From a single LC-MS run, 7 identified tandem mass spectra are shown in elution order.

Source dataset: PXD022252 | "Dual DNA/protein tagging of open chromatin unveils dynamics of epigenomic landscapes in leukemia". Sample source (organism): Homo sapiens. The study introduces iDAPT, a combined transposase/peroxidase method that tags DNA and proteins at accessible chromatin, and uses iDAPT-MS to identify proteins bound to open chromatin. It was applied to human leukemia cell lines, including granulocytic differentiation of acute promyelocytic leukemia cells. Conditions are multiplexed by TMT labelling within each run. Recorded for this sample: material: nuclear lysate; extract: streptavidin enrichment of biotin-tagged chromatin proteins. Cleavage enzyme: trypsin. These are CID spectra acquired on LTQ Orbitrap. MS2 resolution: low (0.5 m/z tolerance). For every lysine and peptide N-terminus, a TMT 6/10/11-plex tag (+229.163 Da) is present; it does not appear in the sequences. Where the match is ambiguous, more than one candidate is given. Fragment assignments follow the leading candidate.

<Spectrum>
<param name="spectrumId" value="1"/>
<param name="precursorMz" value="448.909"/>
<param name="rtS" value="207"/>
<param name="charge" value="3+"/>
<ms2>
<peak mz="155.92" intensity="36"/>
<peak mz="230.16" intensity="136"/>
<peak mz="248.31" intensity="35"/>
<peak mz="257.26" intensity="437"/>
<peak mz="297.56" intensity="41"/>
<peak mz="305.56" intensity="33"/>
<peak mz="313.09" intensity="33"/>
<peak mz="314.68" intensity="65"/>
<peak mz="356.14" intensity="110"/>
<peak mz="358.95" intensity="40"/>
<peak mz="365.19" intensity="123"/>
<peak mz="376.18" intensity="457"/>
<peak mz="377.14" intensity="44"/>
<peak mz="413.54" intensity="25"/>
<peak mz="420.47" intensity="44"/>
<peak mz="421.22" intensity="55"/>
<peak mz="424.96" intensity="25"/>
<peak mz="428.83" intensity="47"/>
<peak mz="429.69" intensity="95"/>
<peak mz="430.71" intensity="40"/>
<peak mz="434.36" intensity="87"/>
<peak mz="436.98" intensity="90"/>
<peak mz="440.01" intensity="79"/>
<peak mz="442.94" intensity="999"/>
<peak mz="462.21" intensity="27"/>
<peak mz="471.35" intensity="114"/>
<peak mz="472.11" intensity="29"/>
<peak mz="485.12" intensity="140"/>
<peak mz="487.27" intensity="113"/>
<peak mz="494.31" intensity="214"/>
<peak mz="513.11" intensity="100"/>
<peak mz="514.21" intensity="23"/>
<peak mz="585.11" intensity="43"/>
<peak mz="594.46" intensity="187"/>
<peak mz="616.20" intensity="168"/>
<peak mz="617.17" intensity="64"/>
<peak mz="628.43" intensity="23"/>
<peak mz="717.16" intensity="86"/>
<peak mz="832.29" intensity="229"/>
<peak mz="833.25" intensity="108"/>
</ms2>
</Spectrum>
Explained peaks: y2(2+) = 257.26 | y3(2+) = 314.68 | y4-18(2+) = 356.14 | y4(2+) = 365.19 | y1 = 376.18 | y1+i = 377.14 | y5(2+) = 429.69 | precursor-18(3+) = 442.94 | b6(2+) or y6-18(2+) = 485.12 | b2 = 487.27 | y6(2+) = 494.31 | y2 = 513.11 | y2+i = 514.21 | b3 = 616.20 | b3+i = 617.17 | y3 = 628.43 | b4 = 717.16 | b5 = 832.29 | b5+i = 833.25
Match: QEETDHK
Confidence: firm
Other candidates: none

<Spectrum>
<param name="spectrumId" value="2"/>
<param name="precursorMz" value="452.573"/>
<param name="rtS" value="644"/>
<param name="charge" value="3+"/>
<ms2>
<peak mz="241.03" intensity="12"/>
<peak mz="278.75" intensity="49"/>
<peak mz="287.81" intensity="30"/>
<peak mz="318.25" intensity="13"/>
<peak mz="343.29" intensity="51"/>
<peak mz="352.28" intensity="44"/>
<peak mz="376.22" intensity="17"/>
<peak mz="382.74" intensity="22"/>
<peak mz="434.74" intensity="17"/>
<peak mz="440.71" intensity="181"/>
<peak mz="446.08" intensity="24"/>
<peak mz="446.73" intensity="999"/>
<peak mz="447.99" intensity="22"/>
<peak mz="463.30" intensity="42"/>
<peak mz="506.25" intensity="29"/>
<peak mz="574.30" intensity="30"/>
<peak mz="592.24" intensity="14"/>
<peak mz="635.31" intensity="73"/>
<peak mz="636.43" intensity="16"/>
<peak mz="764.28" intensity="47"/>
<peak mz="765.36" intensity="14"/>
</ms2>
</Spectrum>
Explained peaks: y4-18(2+) = 352.28 | y1 = 376.22 | b4(2+) = 382.74 | precursor-18(3+) = 446.73 | y2 = 463.30 | b2 = 506.25 | y3-18 = 574.30 | b3 = 635.31 | b3+i = 636.43 | b4 = 764.28 | b4+i = 765.36
Match: EFEEESK
Confidence: firm
Other candidates: none

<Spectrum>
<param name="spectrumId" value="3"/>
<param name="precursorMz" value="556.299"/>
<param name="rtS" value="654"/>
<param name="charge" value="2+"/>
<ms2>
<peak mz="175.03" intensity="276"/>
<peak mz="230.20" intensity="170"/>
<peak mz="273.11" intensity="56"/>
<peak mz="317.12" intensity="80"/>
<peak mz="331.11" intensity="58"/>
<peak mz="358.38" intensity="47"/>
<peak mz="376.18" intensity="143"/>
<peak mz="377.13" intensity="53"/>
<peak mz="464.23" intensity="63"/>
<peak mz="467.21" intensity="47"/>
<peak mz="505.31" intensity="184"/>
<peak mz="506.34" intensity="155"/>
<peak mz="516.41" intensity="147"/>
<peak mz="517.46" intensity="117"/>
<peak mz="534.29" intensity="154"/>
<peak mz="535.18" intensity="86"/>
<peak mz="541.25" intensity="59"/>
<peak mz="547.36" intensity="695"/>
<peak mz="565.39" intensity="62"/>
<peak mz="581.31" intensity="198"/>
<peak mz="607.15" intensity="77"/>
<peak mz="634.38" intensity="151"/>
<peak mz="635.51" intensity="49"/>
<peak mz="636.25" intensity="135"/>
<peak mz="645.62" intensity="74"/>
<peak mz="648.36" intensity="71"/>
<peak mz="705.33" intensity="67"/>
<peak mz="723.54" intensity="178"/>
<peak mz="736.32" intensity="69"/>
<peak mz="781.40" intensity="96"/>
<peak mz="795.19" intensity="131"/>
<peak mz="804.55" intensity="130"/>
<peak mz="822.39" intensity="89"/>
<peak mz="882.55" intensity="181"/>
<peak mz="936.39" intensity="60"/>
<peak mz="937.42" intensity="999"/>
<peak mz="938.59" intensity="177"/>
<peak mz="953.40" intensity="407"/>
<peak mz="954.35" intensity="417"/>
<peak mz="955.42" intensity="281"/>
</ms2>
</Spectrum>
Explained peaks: y1 = 175.03 | y2-17 = 273.11 | b1 = 317.12 | b2 = 464.23 | b3 = 565.39 | b4 = 636.25 | y6 = 648.36 | b5-18 = 705.33 | y7 = 795.19 | b6 = 822.39 | b7 = 937.42 | b7+i = 938.59
Match: SFTASVDR
Confidence: firm
Other candidates: none

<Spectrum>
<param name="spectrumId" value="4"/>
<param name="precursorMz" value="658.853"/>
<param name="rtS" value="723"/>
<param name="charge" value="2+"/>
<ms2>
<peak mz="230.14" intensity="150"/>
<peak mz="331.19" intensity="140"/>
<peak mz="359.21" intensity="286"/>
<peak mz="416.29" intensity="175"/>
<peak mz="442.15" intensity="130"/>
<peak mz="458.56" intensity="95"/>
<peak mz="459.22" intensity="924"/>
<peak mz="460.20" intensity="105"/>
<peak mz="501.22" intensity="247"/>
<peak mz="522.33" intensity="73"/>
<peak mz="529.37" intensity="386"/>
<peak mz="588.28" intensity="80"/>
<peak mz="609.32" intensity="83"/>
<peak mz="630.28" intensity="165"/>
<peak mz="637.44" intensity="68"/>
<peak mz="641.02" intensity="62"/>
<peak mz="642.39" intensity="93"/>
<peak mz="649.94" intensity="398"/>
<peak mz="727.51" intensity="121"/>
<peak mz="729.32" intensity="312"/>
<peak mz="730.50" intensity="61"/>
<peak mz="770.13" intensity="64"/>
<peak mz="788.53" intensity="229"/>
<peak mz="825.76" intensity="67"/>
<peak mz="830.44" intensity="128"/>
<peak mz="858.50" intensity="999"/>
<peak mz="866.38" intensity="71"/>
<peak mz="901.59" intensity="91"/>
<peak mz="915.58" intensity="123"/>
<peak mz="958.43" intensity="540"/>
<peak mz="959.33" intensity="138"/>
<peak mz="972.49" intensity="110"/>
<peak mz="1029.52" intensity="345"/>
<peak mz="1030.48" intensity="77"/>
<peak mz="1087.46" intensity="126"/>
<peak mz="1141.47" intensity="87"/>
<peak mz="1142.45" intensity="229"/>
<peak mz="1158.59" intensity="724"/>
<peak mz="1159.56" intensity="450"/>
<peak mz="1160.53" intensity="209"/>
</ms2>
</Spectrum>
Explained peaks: y5(2+) = 230.14 | a1 = 331.19 | b1 = 359.21 | b2 = 416.29 | y5-17 or y9-18(2+) = 442.15 | y5 = 459.22 | y5+i = 460.20 | a3 = 501.22 | b3 = 529.37 | y6 = 588.28 | a4 = 630.28 | y7-17 = 642.39 | precursor-18(2+) = 649.94 | b5 = 729.32 | b5+i = 730.50 | y8 = 788.53 | a6 = 830.44 | b6 = 858.50 | y9 = 901.59 | b7 = 915.58 | y10 = 958.43 | y10+i = 959.33 | b8 = 972.49 | b9 = 1029.52 | b9+i = 1030.48 | b10 = 1142.45
Match: EGLEAEGGGLR
Confidence: firm
Other candidates: none

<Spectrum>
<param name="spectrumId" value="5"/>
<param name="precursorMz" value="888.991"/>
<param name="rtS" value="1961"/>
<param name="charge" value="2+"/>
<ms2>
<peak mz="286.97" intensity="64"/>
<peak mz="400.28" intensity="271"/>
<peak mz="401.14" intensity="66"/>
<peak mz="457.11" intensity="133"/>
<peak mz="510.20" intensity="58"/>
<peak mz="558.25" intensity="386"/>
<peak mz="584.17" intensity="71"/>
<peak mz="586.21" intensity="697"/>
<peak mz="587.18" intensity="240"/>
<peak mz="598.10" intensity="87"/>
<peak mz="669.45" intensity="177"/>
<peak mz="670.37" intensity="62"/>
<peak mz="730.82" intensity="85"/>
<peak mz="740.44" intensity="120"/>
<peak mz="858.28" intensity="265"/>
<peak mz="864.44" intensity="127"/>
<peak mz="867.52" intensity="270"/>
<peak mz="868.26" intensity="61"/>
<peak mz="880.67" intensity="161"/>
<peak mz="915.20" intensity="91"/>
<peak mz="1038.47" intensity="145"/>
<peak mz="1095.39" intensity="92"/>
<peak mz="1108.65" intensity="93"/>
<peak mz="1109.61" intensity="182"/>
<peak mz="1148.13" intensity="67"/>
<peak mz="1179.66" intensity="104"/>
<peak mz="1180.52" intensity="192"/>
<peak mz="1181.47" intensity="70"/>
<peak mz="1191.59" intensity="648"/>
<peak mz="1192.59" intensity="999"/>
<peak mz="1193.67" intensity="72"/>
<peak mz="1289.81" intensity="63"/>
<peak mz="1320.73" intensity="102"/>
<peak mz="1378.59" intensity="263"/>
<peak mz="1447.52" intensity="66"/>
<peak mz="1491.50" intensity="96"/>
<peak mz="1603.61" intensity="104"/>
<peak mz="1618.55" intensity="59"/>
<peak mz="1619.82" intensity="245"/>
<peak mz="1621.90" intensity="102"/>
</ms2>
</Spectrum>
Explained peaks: y4 or b2 = 400.28 | b4 = 586.21 | b4+i = 587.18 | y7 = 669.45 | y7+i = 670.37 | b6 or y8 = 740.44 | b10 = 1108.65 | b11 = 1179.66 | y13 = 1191.59 | y14 = 1320.73
Match: GLGEPGPSLAAPTPGAR
Confidence: good
Other candidates: none

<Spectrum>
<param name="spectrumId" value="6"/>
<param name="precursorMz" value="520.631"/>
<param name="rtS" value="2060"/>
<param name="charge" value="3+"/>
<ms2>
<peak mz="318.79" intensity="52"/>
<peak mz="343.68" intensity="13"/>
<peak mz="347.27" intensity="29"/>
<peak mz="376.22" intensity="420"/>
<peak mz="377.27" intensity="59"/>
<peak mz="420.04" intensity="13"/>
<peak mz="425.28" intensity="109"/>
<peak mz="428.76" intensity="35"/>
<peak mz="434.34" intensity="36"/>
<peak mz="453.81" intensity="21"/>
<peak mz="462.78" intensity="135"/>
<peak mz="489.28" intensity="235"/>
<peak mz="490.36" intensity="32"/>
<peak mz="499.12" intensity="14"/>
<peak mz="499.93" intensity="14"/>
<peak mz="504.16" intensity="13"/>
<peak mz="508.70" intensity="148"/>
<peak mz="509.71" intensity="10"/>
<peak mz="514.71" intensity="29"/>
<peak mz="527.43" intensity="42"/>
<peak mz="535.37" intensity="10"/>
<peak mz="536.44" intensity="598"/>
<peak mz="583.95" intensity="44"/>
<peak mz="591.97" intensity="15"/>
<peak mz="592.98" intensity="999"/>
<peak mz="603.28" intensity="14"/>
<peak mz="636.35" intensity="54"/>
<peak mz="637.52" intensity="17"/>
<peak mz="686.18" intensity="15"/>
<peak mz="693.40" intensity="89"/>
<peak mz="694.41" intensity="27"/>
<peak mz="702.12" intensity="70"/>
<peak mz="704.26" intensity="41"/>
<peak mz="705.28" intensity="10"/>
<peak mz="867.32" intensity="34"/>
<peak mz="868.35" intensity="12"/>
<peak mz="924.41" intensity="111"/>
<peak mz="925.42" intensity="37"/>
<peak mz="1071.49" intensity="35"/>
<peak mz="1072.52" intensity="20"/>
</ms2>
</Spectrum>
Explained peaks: y3(2+) = 318.79 | y4(2+) = 347.27 | y1 = 376.22 | y1+i = 377.27 | b6-18(2+) = 425.28 | y5(2+) = 428.76 | b6(2+) = 434.34 | b7-18(2+) = 453.81 | b7(2+) = 462.78 | y2 = 489.28 | y2+i = 490.36 | b8-18(2+) = 527.43 | b8(2+) = 536.44 | b9-18(2+) = 583.95 | b9(2+) = 592.98 | b4 = 603.28 | y3 = 636.35 | y3+i = 637.52 | y4 = 693.40 | y4+i = 694.41 | b5 = 704.26 | b5+i = 705.28 | b6 = 867.32 | b6+i = 868.35 | b7 = 924.41 | b7+i = 925.42 | b8 = 1071.49 | b8+i = 1072.52
Match: GQTSTYGFLK
Confidence: firm
Other candidates: none

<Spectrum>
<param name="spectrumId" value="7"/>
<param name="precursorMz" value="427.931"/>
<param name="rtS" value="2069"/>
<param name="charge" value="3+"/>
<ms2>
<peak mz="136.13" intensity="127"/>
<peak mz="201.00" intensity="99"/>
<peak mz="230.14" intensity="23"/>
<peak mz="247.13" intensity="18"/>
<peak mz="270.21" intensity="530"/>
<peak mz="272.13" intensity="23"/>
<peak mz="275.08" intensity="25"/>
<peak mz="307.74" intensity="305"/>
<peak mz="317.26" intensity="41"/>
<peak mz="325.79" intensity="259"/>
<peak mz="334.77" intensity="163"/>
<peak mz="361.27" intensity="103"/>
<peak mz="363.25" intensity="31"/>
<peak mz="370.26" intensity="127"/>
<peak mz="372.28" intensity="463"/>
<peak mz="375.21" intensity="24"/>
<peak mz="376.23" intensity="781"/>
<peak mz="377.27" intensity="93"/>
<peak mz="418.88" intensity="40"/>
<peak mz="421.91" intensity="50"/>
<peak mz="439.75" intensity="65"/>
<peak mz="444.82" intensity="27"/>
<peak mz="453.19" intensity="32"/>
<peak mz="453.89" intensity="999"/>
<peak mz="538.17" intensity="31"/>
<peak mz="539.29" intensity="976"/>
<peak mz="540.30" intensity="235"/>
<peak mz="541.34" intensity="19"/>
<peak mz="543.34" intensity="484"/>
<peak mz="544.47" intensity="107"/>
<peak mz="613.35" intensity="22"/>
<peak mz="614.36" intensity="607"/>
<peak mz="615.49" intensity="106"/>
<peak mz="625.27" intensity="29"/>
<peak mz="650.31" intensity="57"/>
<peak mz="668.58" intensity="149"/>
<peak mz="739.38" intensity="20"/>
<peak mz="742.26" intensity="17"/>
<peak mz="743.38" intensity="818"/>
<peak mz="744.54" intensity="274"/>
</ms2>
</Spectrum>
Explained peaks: immonium Y = 136.13 | y2(2+) = 270.21 | b4(2+) = 307.74 | b1 = 317.26 | y3(2+) = 334.77 | y4-18(2+) = 361.27 | b5-18(2+) = 363.25 | y4(2+) = 370.26 | b5(2+) = 372.28 | y1 = 376.23 | y1+i = 377.27 | precursor-18(3+) = 421.91 | b6-18(2+) = 444.82 | b6(2+) = 453.89 | y2 = 539.29 | y2+i = 540.30 | b3 = 543.34 | b3+i = 544.47 | b4 = 614.36 | b4+i = 615.49 | y3-18 = 650.31 | y4 = 739.38 | b5 = 743.38 | b5+i = 744.54
Match: SILAEYK
Confidence: firm
Other candidates: none